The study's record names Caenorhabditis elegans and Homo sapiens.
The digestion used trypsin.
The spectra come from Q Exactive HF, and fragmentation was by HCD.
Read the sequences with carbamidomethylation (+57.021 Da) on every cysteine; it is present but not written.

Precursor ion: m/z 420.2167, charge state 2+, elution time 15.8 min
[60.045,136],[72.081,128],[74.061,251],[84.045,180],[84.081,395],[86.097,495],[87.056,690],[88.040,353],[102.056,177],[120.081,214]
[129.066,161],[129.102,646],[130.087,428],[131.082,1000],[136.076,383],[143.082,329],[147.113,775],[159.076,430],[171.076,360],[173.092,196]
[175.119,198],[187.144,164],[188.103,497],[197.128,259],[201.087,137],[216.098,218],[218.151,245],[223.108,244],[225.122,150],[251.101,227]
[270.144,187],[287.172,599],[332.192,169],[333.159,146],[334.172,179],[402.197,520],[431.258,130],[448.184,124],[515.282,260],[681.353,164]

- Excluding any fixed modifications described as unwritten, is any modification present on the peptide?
  Nope.

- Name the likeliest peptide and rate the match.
  SASYVNAK [near certain, 99%]

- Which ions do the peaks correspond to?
  - y1, 147.113
- y2, 218.151
- y3, 332.192
- y4, 431.258
- y6, 681.353
- b2, 159.076
- y1-H2O, 129.102
- y1-NH3, 130.087
- a1, 60.045
- a2, 131.082
- imm(V), 72.081
- imm(K-NH3), 84.081
- imm(N), 87.056
- imm(Y), 136.076